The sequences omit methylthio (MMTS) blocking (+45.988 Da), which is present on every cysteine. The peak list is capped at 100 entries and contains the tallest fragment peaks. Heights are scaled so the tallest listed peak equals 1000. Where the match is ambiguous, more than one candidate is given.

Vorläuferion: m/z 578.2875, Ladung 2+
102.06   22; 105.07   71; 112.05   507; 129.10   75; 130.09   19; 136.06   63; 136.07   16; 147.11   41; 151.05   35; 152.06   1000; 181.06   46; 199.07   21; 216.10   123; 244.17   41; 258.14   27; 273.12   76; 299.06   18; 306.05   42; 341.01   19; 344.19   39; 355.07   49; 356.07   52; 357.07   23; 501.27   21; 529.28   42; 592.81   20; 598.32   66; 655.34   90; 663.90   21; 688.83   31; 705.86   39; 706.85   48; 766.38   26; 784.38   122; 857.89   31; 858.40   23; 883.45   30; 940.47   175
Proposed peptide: SQGVEGPPQEK
Match confidence: secure, 99%
Calculated mass: 1154.5568 Da; Precursor error: +3.2 ppm; Share of listed intensity explained: 29%; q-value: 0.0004; From protein: E3 ubiquitin-protein ligase RNF25 (RNF25, Q96BH1); Location: 391-401; Observed mass: 1154.560 Da; Order not fixed by the main ion series: S1-Q2, P8-E10
What each peak is:
- 102.06: imm. E
- 129.10: y1-H2O
- 130.09: y1-NH3
- 147.11: y1
- 199.07: b2-NH3
- 216.10: b2
- 258.14: y2-H2O
- 273.12: b3
- 501.27: y4
- 598.32: y5
- 655.34: y6
- 766.38: y7-H2O
- 784.38: y7
- 883.45: y8
- 940.47: y9

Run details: Biological source: Homo sapiens. Recorded for this sample: strain: HEK293T; material: whole-cell lysate; extract: none (whole-cell digest); pool: Control-PEROXO and HA-PEROXO cells combined, high pH fractionated. Enzymatic digestion was performed using trypsin. Data acquired on Q Exactive HF-X.